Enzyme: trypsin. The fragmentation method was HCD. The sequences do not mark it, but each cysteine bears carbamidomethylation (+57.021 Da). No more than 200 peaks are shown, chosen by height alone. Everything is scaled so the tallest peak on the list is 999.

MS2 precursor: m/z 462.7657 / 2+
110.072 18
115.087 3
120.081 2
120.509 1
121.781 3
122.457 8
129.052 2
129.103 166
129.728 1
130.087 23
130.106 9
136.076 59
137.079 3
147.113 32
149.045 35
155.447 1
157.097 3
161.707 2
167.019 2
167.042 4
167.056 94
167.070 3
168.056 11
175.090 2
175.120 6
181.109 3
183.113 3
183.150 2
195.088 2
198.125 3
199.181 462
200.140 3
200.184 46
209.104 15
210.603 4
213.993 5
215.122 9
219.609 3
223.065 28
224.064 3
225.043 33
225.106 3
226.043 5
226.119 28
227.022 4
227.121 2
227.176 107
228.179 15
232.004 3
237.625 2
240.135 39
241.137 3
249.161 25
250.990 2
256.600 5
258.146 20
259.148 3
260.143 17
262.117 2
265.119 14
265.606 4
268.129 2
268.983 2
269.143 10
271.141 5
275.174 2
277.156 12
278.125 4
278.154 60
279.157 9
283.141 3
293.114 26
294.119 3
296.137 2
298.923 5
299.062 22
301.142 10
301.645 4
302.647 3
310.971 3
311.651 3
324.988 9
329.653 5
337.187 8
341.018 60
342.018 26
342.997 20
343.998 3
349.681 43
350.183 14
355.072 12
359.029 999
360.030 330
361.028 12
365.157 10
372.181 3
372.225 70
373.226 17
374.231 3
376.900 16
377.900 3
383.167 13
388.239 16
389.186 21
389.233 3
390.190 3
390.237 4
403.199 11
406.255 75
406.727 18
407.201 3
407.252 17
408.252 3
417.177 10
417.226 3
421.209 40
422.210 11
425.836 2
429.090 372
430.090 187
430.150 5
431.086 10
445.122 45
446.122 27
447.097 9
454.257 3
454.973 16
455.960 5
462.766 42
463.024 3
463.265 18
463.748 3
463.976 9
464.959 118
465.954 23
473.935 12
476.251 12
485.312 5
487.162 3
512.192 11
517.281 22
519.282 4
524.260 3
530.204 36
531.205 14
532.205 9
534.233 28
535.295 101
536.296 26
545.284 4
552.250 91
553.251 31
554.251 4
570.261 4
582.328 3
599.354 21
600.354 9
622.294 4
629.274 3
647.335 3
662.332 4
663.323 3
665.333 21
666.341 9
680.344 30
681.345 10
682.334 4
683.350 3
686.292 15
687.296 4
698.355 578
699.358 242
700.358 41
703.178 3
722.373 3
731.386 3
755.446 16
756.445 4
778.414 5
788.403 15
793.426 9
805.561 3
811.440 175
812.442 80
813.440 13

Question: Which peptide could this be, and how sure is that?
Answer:
#1 LLYEKMK, probability 0.99

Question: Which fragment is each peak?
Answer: 147.113: y1; 278.154: y2; 535.295: y4; 698.355: y5; 349.681: y5²⁺; 811.440: y6; 227.176: b2; 390.237: b3; 519.282: b4; 778.414: b6; 129.103: y1-H2O; 130.087: y1-NH3; 260.143: y2-H2O; 388.239: y3-H2O; 517.281: y4-H2O; 680.344: y5-H2O; 793.426: y6-H2O; 372.225: b3-H2O; 199.181: a2; 454.257: parent-NH3²⁺; 462.766: parent²⁺; 240.135: int. EK-H2O; 249.161: int. LY-CO; 258.146: int. EK; 265.119: int. YE-CO; 277.156: int. LY; 293.114: int. YE; 389.186: int. EKM; 403.199: int. YEK-H2O; 421.209: int. YEK; 552.250: int. YEKM; 136.076: imm(Y); 130.106: y1-H2O iso1; 137.079: imm(Y) iso1; 200.184: a2 iso1; 228.179: b2 iso1; 241.137: int. EK-H2O iso1; 259.148: int. EK iso1; 279.157: y2 iso1; 294.119: int. YE iso1; 350.183: y5²⁺ iso1; 373.226: b3-H2O iso1; 374.231: b3-H2O iso2; 390.190: int. EKM iso1; 422.210: int. YEK iso1; 463.265: parent²⁺ iso1; 536.296: y4 iso1; 553.251: int. YEKM iso1; 554.251: int. YEKM iso2; 681.345: y5-H2O iso1; 699.358: y5 iso1; 700.358: y5 iso2; 812.442: y6 iso1; 813.440: y6 iso2

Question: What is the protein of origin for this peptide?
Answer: Neuroendocrine protein 7B2 (SCG5, P05408), residues 167 to 173.

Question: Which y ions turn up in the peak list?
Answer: y1, y2, y4, y5 and y6.